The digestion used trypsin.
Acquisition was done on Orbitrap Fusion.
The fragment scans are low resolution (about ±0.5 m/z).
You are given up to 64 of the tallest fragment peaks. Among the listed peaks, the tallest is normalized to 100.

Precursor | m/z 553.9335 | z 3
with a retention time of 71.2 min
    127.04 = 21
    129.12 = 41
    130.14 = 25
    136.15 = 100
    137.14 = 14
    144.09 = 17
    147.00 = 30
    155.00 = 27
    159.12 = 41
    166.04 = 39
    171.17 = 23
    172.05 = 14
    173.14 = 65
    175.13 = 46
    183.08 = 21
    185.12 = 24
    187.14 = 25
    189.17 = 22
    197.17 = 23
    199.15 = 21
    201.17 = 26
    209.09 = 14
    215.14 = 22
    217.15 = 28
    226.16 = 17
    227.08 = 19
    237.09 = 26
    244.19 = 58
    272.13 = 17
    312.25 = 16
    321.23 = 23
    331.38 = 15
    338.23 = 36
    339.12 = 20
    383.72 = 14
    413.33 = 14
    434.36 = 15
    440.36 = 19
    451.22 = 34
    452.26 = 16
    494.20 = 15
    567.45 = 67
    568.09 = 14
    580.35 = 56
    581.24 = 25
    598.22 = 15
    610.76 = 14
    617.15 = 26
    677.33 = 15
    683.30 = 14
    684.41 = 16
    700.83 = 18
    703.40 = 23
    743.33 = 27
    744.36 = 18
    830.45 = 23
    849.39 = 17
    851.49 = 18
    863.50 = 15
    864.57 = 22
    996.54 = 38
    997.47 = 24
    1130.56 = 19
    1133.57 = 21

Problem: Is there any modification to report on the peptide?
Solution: None.

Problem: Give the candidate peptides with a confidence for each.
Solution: DTLTVGDQSYEIYR
Reliability: high

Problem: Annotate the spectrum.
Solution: 136.15 imm. Y, 580.35 y_4, 175.13 y_1, 338.23 y_2, 451.22 y_3, 217.15 b_2, 743.33 y_5 or b_13(2+), 581.24 y_4 M+1, 830.45 y_6 or b_8, 321.23 y_2-NH3, 189.17 a_2, 199.15 b_2-H2O, 1130.56 y_9, 226.16 y_3(2+), 312.25 b_3-H2O, 413.33 b_4-H2O